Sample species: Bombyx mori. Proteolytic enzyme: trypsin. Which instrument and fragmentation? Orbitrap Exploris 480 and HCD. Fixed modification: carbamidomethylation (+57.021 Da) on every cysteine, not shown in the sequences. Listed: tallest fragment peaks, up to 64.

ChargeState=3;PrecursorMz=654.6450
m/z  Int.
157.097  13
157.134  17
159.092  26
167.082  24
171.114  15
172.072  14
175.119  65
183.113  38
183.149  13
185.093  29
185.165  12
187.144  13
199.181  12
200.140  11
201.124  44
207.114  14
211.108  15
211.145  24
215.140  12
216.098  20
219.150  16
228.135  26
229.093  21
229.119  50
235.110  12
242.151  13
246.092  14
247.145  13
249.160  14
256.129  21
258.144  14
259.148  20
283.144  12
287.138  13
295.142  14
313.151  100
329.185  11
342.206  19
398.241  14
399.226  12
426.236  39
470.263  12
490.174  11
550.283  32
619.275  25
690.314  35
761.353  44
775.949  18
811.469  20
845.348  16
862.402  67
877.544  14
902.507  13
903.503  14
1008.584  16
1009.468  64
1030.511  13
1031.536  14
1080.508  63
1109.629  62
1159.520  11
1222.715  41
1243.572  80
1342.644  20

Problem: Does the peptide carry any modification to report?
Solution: No reportable modification.

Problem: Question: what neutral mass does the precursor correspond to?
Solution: 1960.913 Da, from (m/z − 1.00728) × 3.

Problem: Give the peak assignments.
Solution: y1 +R = 175.119; y4 +CFH = 619.275; y5 +A = 690.314; y6 +A = 761.353; y7 +T = 862.402; y8 +F = 1009.468; y9 +A = 1080.508; y10 +Y = 1243.572; y11 +V = 1342.644; b2 +IN = 228.135; b2-NH3 = 211.108; a2 = 200.140; internal NGG = 229.093; internal GGM = 246.092

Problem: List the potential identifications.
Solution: INGGMFVYAFTAACFHR - 99%

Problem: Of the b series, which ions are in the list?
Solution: b2.

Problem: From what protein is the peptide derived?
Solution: Sex-specific storage-protein 1 (SP1, P09179), residues 138 to 154 (other genes whose proteins hold it: 1).

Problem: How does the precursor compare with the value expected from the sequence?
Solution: The expected m/z is 654.6432, making the error +2.8 ppm.